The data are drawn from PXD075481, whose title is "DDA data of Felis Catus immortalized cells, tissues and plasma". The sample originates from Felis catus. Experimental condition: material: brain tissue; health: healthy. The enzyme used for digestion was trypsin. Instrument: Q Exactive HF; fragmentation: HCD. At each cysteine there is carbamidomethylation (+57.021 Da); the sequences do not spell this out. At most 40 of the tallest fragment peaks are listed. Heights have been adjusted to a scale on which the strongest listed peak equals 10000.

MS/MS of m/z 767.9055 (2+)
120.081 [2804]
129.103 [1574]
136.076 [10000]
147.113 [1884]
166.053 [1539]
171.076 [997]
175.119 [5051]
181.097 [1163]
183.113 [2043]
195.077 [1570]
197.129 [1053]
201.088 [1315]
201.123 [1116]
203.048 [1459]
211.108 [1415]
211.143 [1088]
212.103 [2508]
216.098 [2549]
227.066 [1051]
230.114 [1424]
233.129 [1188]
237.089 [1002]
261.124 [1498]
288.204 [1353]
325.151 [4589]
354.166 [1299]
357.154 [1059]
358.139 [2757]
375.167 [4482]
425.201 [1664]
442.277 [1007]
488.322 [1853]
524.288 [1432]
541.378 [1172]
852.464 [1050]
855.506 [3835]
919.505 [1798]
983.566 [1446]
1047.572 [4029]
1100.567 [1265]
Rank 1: [Gln->pyro-Glu]-QVNYQGQM[Oxidation]VSLIR
Reliability: 80%
Close rivals: NPYLPPETVTYLK [10%]
More than one peptide fits the precursor and some of the fragments.
Measured neutral mass: 1533.796 Da
Annotated peaks (first sequence): y1+ +R = 175.119 | y2+ +I = 288.204 | y4+ +SL = 488.322 | y8+ = 919.505 | y9+ +Q = 1047.572 | y9++ = 524.288 | b2+ +[Gln->pyro-Glu]-QV = 211.108 | b3+ +N = 325.151 | y8-CH4SO+ = 855.506 | y9-CH4SO+ = 983.566 | a2+ = 183.113 | int(SL) = 201.123 | immonium Y = 136.076